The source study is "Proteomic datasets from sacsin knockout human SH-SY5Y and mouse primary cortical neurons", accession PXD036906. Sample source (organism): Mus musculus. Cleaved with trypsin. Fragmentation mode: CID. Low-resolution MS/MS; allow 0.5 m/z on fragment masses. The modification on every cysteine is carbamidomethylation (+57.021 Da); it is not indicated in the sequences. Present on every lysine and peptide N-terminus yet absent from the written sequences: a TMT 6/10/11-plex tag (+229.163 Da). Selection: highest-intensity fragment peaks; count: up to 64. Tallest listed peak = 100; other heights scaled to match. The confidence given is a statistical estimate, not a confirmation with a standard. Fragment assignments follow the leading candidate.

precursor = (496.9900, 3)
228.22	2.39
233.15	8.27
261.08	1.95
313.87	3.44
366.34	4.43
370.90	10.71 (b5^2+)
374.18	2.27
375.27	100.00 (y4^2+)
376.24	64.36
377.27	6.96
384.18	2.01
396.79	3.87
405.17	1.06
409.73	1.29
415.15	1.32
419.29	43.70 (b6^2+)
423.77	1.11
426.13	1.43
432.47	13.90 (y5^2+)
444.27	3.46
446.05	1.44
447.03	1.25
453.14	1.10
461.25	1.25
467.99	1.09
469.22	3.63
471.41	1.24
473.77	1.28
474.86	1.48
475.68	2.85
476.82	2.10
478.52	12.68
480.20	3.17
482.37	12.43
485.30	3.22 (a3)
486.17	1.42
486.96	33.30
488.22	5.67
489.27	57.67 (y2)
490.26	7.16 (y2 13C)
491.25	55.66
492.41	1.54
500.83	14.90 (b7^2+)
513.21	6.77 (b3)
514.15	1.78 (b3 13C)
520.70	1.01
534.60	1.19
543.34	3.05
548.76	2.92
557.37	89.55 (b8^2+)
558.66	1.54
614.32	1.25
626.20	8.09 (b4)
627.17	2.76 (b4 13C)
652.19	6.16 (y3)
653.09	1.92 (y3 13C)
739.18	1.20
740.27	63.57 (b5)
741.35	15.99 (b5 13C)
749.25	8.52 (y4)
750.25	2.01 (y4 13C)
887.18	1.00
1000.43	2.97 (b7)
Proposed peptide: LAVLNPYIK - firm, 99%
Modifications: only the fixed ones; Formula: C66[13C]8H123N13[15N]2O16; Share of listed intensity explained: 63%; Bonds covered: 6 of 8; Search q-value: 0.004; Taxon: Mus musculus; Peptide ends: one end was not made by the enzyme; Order not shown by the fragments: L1-V3